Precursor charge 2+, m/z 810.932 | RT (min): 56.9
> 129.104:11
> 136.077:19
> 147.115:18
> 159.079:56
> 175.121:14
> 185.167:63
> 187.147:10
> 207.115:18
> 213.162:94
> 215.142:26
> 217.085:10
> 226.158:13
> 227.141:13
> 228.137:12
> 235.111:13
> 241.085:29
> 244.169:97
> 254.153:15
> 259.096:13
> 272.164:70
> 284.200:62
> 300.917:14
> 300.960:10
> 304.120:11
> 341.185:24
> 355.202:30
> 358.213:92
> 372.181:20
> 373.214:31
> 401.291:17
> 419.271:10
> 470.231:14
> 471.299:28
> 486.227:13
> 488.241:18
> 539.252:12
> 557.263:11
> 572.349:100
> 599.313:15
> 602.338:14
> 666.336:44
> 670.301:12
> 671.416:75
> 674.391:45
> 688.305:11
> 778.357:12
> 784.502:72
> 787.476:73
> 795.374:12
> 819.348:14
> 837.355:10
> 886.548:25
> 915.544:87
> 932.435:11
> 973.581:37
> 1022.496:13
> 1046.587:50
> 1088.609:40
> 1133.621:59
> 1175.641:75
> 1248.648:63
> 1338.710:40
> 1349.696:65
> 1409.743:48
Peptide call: TGLTDSMMIVTINPK (prob. 99%)
Mods: none | Elemental formula: C69H121N17O23S2 | Share of listed intensity explained: 64% | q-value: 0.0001 | Neutral mass: 1619.849 Da | Stretches of unproven order: T1-G2
Annotation: {"y1-H2O": 129.104, "y1": 147.115, "b2": 159.079, "internal-IV-CO": 185.167, "internal-LT-CO": 187.147, "internal-IV": 213.162, "internal-LT": 215.142, "internal-TD": 217.085, "y2-H2O": 226.158, "y2-NH3": 227.141, "internal-IN": 228.137, "y2": 244.169, "b3-H2O": 254.153, "b3": 272.164, "internal-TDS": 304.120, "y3-NH3": 341.185, "b4-H2O": 355.202, "y3": 358.213, "b4": 373.214, "b5-H2O": 470.231, "y4": 471.299, "b5": 488.241, "b6-H2O": 557.263, "y5": 572.349, "y6": 671.416, "b7-H2O": 688.305, "y7": 784.502, "b8-H2O": 819.348, "b8": 837.355, "y8": 915.544, "b9-H2O": 932.435, "y9": 1046.587, "y10": 1133.621, "y11": 1248.648, "y12": 1349.696}

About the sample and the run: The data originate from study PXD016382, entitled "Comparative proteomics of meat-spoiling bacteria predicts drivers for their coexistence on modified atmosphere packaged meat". Experimental condition: material: bacterial cells; medium: meat simulation medium; time: exponential growth phase. Proteins were digested with trypsin. The spectra come from Q Exactive HF-X, and fragmentation was by HCD.